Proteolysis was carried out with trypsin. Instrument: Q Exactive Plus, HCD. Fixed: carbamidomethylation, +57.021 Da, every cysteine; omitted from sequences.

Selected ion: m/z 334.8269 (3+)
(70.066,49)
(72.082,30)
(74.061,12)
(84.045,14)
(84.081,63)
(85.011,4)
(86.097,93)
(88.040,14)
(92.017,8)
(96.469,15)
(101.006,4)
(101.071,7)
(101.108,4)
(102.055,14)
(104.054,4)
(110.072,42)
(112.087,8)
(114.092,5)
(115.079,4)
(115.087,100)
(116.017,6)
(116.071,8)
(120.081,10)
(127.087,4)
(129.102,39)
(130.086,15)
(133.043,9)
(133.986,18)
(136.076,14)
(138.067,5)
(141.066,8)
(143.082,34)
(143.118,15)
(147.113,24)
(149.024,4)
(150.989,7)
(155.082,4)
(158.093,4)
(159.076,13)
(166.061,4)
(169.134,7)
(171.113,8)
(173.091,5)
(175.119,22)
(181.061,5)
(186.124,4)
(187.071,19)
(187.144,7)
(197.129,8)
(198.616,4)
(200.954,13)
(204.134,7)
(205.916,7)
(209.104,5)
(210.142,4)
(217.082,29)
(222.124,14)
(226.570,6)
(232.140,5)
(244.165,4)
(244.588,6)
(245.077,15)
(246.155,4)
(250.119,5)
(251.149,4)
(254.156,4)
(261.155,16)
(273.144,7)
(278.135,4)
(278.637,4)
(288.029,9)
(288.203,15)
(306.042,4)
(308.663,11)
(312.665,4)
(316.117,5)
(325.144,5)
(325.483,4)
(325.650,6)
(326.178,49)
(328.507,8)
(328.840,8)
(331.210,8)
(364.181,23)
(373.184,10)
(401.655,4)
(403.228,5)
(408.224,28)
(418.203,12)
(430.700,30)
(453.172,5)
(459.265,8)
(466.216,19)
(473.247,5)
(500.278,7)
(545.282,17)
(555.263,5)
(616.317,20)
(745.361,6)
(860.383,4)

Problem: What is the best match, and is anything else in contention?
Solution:
1. AADEAHFGGK (prob. 0.99)

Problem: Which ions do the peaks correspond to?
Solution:
ion	m/z
y1	147.113
y1^2	74.061
y2	204.134
y3	261.155
y4	408.224
y5	545.282
y5^2	273.144
y6	616.317
y6^2	308.663
y7	745.361
y7^2	373.184
y8	860.383
y8^2	430.700
y9^2	466.216
b2	143.082
y1-H2O	129.102
y1-NH3	130.086
y2-H2O	186.124
y7-H2O^2	364.181
a2	115.087
int. DEAH	453.172
imm. E-H2O	84.045
imm. K-NH3	84.081
imm. D	88.040
imm. K	101.108
imm. E	102.055
imm. H	110.072
imm. F	120.081

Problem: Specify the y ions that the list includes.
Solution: y1, y2, y3, y4, y5, y6, y7, y8 and y9.